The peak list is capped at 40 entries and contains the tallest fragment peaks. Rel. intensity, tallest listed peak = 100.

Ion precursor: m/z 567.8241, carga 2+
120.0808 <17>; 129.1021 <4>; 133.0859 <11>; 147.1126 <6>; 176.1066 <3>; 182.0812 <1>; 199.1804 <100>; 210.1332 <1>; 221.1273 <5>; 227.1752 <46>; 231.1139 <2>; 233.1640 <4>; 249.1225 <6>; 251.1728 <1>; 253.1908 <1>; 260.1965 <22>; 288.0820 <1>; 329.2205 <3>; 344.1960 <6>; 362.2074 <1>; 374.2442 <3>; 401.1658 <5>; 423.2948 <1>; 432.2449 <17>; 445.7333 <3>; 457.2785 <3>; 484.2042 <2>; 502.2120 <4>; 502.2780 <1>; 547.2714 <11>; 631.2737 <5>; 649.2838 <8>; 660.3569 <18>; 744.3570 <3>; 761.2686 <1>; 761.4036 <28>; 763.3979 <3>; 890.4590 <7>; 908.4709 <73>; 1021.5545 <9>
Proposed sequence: ILFTLDGDIK 0.99
PTMs: none; Molecular formula: C53H87N11O16; Calculated monoisotopic mass: 1133.6332 Da; Intensity explained: 88%; Precursor neutral mass: 1133.634 Da
Peak labels:
120.0808 imm F
129.1021 y1-H2O
147.1126 y1
199.1804 a2
221.1273 internal FT-CO
227.1752 b2
231.1139 internal FT-H2O
249.1225 internal FT
260.1965 y2
288.0820 internal DGD
344.1960 internal LFT-H2O
362.2074 internal LFT
374.2442 b3
401.1658 internal LDGD
432.2449 y4
445.7333 y8-H2O++
457.2785 b4-H2O
502.2780 y9-H2O++
547.2714 y5
660.3569 y6
761.4036 y7
890.4590 y8-H2O
908.4709 y8
1021.5545 y9

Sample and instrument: organism=Homo sapiens. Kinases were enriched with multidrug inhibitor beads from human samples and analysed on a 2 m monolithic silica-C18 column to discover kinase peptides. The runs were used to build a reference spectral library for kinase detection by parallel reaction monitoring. Ions fragmented via HCD.